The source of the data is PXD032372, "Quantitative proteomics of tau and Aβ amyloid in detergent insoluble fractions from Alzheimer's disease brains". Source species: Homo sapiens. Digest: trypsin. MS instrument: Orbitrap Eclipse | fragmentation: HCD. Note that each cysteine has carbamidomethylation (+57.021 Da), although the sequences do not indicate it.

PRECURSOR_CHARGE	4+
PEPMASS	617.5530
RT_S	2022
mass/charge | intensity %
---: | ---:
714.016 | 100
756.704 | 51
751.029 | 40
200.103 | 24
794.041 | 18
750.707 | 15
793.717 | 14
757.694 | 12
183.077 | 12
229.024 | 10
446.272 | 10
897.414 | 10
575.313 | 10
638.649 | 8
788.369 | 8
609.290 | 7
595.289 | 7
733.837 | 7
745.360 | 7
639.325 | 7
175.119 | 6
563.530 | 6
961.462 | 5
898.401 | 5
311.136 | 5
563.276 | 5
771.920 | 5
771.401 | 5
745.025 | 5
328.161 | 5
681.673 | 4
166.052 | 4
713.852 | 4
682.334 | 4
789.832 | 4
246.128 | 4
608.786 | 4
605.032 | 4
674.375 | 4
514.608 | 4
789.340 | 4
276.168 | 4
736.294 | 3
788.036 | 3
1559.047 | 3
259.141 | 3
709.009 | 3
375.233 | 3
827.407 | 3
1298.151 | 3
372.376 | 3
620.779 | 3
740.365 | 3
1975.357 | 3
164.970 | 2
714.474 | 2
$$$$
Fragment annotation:
175.119: y1
276.168: y2
375.233: y3
446.272: y4
575.313: y5
674.375: y6
771.401: y15^2
514.608: y15^3
638.649: y19^3
681.673: y20^3
714.016: y21^3
756.704: y22^3
200.103: b2
328.161: b3
897.414: b18^2
259.141: y2-17
183.077: b2-17
311.136: b3-17
Leading candidate: AQQPEAGEDRRPAGGASDVEAVTR, probability 90%
Modified residues: none
Elemental formula: C99H163N35O39
Monoisotopic mass: 2466.1847 Da
Precursor error: -0.7 ppm
Matched intensity: 52%
Cleavages seen: 11 of 23
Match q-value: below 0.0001
Protein: Kinase non-catalytic C-lobe domain-containing protein 1 (KNDC1, Q76NI1)
Organism: Homo sapiens
Measured neutral mass: 2466.183 Da
Order taken from the database: A1-Q2, A6-D9, R10-D18